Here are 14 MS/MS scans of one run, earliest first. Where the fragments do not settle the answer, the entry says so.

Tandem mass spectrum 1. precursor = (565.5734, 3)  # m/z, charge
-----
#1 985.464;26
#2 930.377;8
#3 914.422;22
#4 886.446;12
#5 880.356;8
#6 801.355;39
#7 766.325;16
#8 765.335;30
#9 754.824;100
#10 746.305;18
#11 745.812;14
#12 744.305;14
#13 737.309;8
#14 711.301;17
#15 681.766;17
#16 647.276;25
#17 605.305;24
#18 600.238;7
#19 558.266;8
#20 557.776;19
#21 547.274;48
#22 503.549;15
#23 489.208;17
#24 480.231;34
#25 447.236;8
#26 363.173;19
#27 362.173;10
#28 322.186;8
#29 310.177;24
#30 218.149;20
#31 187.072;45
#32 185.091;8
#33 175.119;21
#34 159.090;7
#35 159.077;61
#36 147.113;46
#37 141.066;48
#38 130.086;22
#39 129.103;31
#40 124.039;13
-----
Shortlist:
  GESQRC[Carbamidomethyl]PN[Deamidated]C[Carbamidomethyl]GTHYK (99%)
Mods: carbamidomethylation on C6, deamidation on N8 and carbamidomethylation on C9
Mass error: +2.8 ppm
Intensity explained: 56%
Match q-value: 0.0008
Fragment matches: 147.113 = y1+ | 310.177 = y2+ | 447.236 = y3+ | 605.305 = y5+ | 765.335 = y6+ | 880.356 = y7+ | 489.208 = y8++ | 647.276 = y10++ | 711.301 = y11++ | 754.824 = y12++ | 503.549 = y12+++ | 187.072 = b2+ | 558.266 = b5+ | 930.377 = b8+ | 129.103 = y1-H2O+ | 130.086 = y1-NH3+ | 745.812 = y12-H2O++ | 746.305 = y12-NH3++ | 159.077 = a2+

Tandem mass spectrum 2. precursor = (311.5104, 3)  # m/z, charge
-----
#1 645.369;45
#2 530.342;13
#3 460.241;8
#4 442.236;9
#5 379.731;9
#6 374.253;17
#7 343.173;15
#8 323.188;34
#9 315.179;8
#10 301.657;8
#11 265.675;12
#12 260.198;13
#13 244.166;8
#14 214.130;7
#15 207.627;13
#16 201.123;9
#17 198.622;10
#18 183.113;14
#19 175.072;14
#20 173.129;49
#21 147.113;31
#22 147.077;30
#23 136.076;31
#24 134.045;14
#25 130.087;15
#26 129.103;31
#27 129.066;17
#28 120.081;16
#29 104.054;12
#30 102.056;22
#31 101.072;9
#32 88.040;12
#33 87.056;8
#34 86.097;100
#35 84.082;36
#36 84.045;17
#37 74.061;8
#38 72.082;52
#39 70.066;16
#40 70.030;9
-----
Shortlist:
  SSIN[Deamidated]GVARK (99%)
Mods: deamidation on N4
Mass error: +0.7 ppm
Intensity explained: 65%
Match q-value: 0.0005
Fragment matches: 147.113 = y1+ | 74.061 = y1++ | 374.253 = y3+ | 530.342 = y5+ | 265.675 = y5++ | 645.369 = y6+ | 323.188 = y6++ | 379.731 = y7++ | 175.072 = b2+ | 129.103 = y1-H2O+ | 130.087 = y1-NH3+ | 147.077 = a2+ | 173.129 = int. SI-CO | 183.113 = int. SI-H2O | 201.123 = int. SI | 72.082 = V immonium | 84.082 = K-NH3 immonium | 86.097 = L/I immonium

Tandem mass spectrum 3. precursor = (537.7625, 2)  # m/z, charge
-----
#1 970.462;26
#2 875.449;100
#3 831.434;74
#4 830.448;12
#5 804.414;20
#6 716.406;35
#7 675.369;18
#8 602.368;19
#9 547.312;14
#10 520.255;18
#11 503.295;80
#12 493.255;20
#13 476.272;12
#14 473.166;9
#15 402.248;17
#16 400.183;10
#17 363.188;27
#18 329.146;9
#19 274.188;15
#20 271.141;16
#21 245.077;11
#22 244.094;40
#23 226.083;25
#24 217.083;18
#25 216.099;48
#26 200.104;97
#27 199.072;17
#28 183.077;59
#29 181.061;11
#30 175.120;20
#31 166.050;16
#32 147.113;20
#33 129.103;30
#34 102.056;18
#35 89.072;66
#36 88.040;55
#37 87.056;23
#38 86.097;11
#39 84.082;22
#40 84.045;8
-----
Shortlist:
  NEDNVTQVR (99%)
Mods: none
Mass error: +0.3 ppm
Intensity explained: 43%
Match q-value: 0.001
Fragment matches: 175.120 = y1+ | 274.188 = y2+ | 402.248 = y3+ | 503.295 = y4+ | 602.368 = y5+ | 716.406 = y6+ | 831.434 = y7+ | 244.094 = b2+ | 473.166 = b4+ | 226.083 = b2-H2O+ | 87.056 = a1+ | 216.099 = a2+ | 329.146 = int. DNV | 84.045 = E-H2O immonium | 88.040 = D immonium | 102.056 = E immonium

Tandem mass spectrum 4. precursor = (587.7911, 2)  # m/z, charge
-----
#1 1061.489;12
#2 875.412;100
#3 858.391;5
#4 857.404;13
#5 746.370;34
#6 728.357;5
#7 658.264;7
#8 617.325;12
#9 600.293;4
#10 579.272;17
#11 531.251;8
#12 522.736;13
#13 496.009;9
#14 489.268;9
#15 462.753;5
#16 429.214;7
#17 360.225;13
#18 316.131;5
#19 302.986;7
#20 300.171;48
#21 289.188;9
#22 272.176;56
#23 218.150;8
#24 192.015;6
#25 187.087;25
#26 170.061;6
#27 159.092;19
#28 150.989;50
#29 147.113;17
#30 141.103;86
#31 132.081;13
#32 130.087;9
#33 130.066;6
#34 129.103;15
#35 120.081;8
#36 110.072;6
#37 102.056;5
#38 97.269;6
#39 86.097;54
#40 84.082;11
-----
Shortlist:
  LWEEQQ[Deamidated]AAAK (95%)
Mods: deamidation on Q6
Mass error: +0.9 ppm
Intensity explained: 65%
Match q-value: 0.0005
Fragment matches: 147.113 = y1+ | 218.150 = y2+ | 289.188 = y3+ | 360.225 = y4+ | 489.268 = y5+ | 617.325 = y6+ | 746.370 = y7+ | 875.412 = y8+ | 1061.489 = y9+ | 531.251 = y9++ | 300.171 = b2+ | 429.214 = b3+ | 129.103 = y1-H2O+ | 130.087 = y1-NH3+ | 728.357 = y7-H2O+ | 857.404 = y8-H2O+ | 858.391 = y8-NH3+ | 522.736 = y9-NH3++ | 272.176 = a2+ | 316.131 = int. WE | 84.082 = K-NH3 immonium | 86.097 = L/I immonium | 102.056 = E immonium | 159.092 = W immonium

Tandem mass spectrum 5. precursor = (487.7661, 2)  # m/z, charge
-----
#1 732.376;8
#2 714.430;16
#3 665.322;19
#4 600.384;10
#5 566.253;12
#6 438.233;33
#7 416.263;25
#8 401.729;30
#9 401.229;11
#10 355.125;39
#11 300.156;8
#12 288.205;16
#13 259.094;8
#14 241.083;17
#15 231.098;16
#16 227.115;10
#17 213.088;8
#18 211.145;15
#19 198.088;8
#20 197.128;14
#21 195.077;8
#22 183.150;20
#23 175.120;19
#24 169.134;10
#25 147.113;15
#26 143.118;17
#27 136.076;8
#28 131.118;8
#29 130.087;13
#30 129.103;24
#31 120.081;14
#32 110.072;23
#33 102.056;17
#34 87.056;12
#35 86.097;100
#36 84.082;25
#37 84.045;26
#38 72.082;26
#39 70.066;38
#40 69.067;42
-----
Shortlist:
  VPLVAMHHA (80%)
  anything else (20%)
Fragment matches: 227.115 = y2+ | 566.253 = y5+ | 665.322 = y6+ | 438.233 = y8++ | 197.128 = b2+ | 169.134 = a2+ | 70.066 = P immonium | 72.082 = V immonium | 86.097 = L/I immonium | 110.072 = H immonium

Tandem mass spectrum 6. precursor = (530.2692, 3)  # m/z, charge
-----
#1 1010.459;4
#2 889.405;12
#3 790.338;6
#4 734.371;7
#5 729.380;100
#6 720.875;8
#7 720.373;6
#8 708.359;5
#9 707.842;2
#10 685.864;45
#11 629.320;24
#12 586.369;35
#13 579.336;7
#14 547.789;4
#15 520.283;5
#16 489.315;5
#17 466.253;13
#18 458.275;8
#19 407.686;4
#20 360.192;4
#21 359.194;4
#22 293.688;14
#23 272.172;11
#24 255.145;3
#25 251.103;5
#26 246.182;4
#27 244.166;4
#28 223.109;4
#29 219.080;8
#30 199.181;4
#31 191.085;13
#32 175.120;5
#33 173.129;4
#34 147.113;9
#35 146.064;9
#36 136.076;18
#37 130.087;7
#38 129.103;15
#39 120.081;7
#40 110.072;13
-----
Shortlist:
  MSLYRTEELGHPR (99%)
Mods: none
Mass error: +1.9 ppm
Intensity explained: 63%
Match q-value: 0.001
Fragment matches: 175.120 = y1+ | 272.172 = y2+ | 466.253 = y4+ | 579.336 = y5+ | 547.789 = y9++ | 629.320 = y10++ | 685.864 = y11++ | 729.380 = y12++ | 219.080 = b2+ | 1010.459 = b8+ | 707.842 = b12++ | 255.145 = y2-NH3+ | 720.373 = y12-H2O++ | 734.371 = b6-H2O+ | 191.085 = a2+ | 110.072 = H immonium | 136.076 = Y immonium | 720.875 = y12-H2O++ isotope

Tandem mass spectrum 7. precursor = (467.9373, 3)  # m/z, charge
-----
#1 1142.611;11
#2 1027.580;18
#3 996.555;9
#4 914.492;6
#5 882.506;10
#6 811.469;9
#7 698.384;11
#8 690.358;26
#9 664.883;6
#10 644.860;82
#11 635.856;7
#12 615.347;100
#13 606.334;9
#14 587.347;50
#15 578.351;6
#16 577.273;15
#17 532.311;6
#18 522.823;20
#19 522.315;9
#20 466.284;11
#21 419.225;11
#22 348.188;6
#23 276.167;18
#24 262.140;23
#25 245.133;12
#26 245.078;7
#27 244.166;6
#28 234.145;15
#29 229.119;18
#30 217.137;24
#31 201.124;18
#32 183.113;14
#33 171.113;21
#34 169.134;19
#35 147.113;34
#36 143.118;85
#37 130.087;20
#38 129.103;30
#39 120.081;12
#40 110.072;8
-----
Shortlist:
  AVADRLLEIANSK at M+2 (99%)
Mods: none
Intensity explained: 42%
Fragment matches: 147.113 = y1+ | 234.145 = y2+ | 348.188 = y3+ | 419.225 = y4+ | 532.311 = y5+ | 522.315 = y9++ | 615.347 = y11++ | 664.883 = y12++ | 171.113 = b2+ | 129.103 = y1-H2O+ | 130.087 = y1-NH3+ | 143.118 = a2+

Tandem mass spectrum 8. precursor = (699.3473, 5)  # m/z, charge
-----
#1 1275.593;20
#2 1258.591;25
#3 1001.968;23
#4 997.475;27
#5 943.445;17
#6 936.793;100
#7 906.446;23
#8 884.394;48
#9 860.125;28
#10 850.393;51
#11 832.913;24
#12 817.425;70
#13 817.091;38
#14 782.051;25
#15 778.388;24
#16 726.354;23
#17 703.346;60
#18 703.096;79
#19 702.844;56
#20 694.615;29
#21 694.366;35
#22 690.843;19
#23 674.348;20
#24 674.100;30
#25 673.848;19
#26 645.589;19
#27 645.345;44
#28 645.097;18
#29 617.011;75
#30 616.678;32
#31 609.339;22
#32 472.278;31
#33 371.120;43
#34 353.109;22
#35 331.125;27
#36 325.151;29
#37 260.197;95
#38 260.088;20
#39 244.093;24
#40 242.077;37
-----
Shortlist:
  LLQDSGAPD[Dehydrated]GTLNIIHGQHDAVNFIC[Carbamidomethyl]DHPDIK (15%)
  LLQD[Dehydrated]SGAPDGTLNIIHGQHDAVNFIC[Carbamidomethyl]DHPDIK (10%)
  anything else (75%)
Too few site-determining ions to place the modification firmly.
Fragment matches for the first candidate: 260.197 = y2+ | 472.278 = y4+ | 609.339 = y5+ | 884.394 = y7+ | 997.475 = y8+ | 1258.591 = y10+ | 1001.968 = y17++ | 936.793 = y25+++ | 242.077 = int. DSG-H2O | 260.088 = int. DSG | 331.125 = int. QDS

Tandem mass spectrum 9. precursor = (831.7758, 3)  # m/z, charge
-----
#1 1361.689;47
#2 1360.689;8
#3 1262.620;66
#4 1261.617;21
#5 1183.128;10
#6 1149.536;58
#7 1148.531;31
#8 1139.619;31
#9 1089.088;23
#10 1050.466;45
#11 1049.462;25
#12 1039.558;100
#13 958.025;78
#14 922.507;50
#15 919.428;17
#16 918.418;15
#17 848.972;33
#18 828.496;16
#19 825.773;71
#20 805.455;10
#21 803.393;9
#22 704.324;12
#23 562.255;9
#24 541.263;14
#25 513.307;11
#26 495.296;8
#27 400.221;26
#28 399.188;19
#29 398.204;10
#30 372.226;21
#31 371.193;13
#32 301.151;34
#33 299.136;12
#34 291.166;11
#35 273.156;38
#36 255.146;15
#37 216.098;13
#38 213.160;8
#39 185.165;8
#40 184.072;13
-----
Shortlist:
  QSTVYAFSARPLTGGEPVSLGSLR (90%)
Mods: none
Mass error: +1.3 ppm
Intensity explained: 46%
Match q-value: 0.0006
Fragment matches: 828.496 = y8+ | 805.455 = y16++ | 848.972 = y17++ | 922.507 = y18++ | 958.025 = y19++ | 1039.558 = y20++ | 1089.088 = y21++ | 1139.619 = y22++ | 1183.128 = y23++ | 216.098 = b2+ | 299.136 = b3-H2O+ | 398.204 = b4-H2O+ | 399.188 = b4-NH3+ | 562.255 = b5-NH3+ | 825.773 = precursor-H2O+++

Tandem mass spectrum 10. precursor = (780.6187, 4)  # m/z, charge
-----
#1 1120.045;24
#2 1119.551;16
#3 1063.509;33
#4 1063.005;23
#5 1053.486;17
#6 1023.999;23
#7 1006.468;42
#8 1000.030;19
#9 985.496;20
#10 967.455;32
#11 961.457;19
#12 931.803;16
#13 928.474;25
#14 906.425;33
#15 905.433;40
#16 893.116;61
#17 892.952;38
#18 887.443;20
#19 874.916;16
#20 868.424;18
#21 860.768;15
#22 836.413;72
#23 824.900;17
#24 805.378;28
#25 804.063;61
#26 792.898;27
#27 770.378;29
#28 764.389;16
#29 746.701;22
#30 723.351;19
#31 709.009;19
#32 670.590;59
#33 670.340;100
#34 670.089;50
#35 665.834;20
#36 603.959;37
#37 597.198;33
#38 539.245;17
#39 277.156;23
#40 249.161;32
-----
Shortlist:
  C[Pyro-carbamidomethyl]SPDPGLTALLSDHRGATYAFTGSHYWR (35%)
  anything else (65%)
Fragment matches: 805.378 = y6+ | 906.425 = y7+ | 1053.486 = y8+ | 905.433 = y15++ | 603.959 = y15+++ | 1006.468 = y17++ | 1063.005 = y18++ | 709.009 = y18+++ | 1119.551 = y19++ | 746.701 = y19+++ | 770.378 = y20+++ | 804.063 = y21+++ | 860.768 = y23+++ | 893.116 = y24+++ | 597.198 = b6+ | 1063.509 = y18++ isotope | 1120.045 = y19++ isotope

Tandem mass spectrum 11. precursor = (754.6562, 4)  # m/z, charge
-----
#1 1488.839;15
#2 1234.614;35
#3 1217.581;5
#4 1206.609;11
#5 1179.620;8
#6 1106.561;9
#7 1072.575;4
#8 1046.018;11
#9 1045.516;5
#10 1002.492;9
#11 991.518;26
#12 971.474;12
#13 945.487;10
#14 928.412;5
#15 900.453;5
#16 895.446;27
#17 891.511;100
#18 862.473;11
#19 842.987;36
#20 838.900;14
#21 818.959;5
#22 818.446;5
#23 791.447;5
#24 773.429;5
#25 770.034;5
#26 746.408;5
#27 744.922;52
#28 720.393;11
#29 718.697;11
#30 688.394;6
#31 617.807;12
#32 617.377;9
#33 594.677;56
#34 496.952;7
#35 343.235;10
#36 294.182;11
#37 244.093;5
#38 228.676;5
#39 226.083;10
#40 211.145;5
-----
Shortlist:
  LRSLFSSAENEPPVPLVGNWRPPQ[Deamidated]PVK (50%)
  LRSLFSSAENEPPVPLVGN[Deamidated]WRPPQPVK (35%)
  anything else (15%)
Too few site-determining ions to place the modification firmly.
Fragment matches for the first candidate: 343.235 = y3+ | 1179.620 = y10+ | 1488.839 = y13+ | 744.922 = y13++ | 496.952 = y13+++ | 842.987 = y15++ | 891.511 = y16++ | 594.677 = y16+++ | 617.377 = b5+ | 791.447 = b7+ | 862.473 = b8+ | 991.518 = b9+ | 1234.614 = b11+ | 617.807 = b11++ | 773.429 = b7-H2O+ | 1217.581 = b11-NH3+ | 1206.609 = a11+ | 211.145 = int. PL | 226.083 = int. EN-H2O | 244.093 = int. EN | 294.182 = int. PPV

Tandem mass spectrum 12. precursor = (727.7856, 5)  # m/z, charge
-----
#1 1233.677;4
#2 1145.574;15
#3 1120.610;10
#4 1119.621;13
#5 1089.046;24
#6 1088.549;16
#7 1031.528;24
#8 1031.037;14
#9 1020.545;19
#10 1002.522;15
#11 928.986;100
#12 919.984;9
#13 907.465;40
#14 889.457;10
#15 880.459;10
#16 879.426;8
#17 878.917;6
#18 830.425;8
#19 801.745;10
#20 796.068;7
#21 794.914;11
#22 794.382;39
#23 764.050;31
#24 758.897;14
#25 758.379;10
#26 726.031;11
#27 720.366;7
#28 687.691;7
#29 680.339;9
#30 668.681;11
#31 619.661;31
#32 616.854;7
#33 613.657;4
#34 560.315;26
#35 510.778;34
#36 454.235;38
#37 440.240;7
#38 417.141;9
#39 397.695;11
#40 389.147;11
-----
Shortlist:
  EHGGSIVNIIVLLNN[Deamidated]GFPTAAHTGAAREGVYNLTK (85%)
  anything else (15%)
Mods: deamidation on N15
Mass error: +0.4 ppm
Intensity explained: 82%
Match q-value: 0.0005
Fragment matches: 758.897 = y14++ | 880.459 = y17++ | 928.986 = y18++ | 619.661 = y18+++ | 1002.522 = y19++ | 668.681 = y19+++ | 1031.037 = y20++ | 687.691 = y20+++ | 1088.549 = y21++ | 726.031 = y21+++ | 1145.574 = y22++ | 764.050 = y22+++ | 801.745 = y23+++ | 680.339 = b7+ | 794.382 = b8+ | 397.695 = b8++ | 907.465 = b9+ | 454.235 = b9++ | 1020.545 = b10+ | 510.778 = b10++ | 1119.621 = b11+ | 560.315 = b11++ | 616.854 = b12++ | 919.984 = y18-H2O++ | 889.457 = b9-H2O+ | 1089.046 = y21++ isotope

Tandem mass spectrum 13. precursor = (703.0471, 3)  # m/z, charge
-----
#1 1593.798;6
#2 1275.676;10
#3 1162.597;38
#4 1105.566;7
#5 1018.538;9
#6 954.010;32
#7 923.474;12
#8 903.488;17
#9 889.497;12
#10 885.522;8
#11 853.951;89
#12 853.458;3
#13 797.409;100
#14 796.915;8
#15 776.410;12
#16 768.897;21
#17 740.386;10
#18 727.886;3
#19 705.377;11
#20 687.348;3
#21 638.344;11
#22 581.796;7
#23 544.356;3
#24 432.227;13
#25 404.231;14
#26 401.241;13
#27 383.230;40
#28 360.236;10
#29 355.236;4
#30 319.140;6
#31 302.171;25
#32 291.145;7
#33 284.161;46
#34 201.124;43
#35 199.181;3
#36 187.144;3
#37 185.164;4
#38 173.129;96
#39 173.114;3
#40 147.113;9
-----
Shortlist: unassigned

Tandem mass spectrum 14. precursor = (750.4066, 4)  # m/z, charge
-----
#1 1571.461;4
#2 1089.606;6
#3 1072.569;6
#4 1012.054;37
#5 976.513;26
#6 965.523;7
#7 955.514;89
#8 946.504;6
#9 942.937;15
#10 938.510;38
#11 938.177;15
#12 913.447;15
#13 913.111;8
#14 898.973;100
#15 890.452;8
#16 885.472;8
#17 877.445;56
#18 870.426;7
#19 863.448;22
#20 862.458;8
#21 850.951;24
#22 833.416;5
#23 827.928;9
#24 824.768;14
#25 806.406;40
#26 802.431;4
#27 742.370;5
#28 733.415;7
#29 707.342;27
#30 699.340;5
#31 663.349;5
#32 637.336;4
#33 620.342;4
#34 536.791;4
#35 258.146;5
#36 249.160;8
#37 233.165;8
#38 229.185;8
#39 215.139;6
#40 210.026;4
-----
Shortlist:
  KPMVVLGSSALQRDDGAAILVAVSNMVQ[Deamidated]K (45%)
  KPMVVLGSSALQRDDGAAILVAVSN[Deamidated]MVQK (40%)
  anything else (15%)
Too few site-determining ions to place the modification firmly.
Fragment matches for the first candidate: 707.342 = y6+ | 806.406 = y7+ | 877.445 = y8+ | 976.513 = y9+ | 1089.606 = y10+ | 827.928 = b16++ | 863.448 = b17++ | 898.973 = b18++ | 955.514 = b19++ | 637.336 = b19+++ | 1012.054 = b20++ | 258.146 = y2-H2O+ | 1072.569 = y10-NH3+ | 536.791 = y10-NH3++ | 885.472 = y17-H2O++ | 890.452 = b18-NH3++ | 946.504 = b19-H2O++

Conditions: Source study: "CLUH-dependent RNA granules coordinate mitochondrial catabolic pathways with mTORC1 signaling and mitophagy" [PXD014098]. The origin of the sample is Mus musculus. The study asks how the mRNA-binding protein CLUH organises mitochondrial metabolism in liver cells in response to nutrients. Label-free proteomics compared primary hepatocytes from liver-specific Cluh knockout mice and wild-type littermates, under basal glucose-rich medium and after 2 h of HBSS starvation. Enzyme used for proteolysis: trypsin. Instrument used: Q Exactive. Fragmentation used: HCD.